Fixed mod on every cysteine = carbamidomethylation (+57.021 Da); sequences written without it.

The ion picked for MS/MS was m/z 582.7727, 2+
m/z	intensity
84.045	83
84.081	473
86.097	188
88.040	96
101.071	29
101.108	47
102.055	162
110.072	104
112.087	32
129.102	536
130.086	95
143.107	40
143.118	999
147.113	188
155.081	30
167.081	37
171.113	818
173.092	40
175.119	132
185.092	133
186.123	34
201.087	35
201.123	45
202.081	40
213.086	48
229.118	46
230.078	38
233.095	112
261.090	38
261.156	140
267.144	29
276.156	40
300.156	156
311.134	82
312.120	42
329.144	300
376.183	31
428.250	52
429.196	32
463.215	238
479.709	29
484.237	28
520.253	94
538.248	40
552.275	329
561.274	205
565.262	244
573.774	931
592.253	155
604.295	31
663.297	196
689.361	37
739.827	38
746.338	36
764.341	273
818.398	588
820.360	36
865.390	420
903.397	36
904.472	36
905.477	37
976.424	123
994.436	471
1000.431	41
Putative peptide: AVETTAQ[Deamidated]SDNK
Confidence: very high
Modified residues: deamidation on Q7 | Theoretical neutral mass: 1163.5306 Da | Mass error: +0.2 ppm | Bond coverage: 9 of 10 | Organism: Homo sapiens | Order not shown by the fragments: A1-V2
Fragment matches: y1 at 147.113, y2 at 261.156, y3 at 376.183, y4 at 463.215, y5 at 592.253, y6 at 663.297, y7 at 764.341, y8 at 865.390, y9 at 994.436, b2 at 171.113, b3 at 300.156, y1-H2O at 129.102, y1-NH3 at 130.086, y7-H2O at 746.338, y9-H2O at 976.424, y10-H2O++ at 538.248, b5-H2O at 484.237, b10-H2O at 1000.431, a2 at 143.118, internal TA-H2O at 155.081, internal TA at 173.092, internal AQ[Deamidated] at 201.087, internal VE-CO at 201.123, internal DN-CO at 202.081, internal VE at 229.118, internal DN at 230.078, imm(E-H2O) at 84.045, imm(K-NH3) at 84.081, imm(D) at 88.040, imm(K) at 101.108, imm(E) at 102.055

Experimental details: The origin of the sample is Homo sapiens. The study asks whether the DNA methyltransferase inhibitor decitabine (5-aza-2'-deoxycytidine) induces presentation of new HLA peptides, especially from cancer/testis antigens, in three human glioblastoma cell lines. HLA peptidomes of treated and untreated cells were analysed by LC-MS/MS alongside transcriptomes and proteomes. Sample details: material: glioblastoma cell line cells. Fragmentation used: HCD.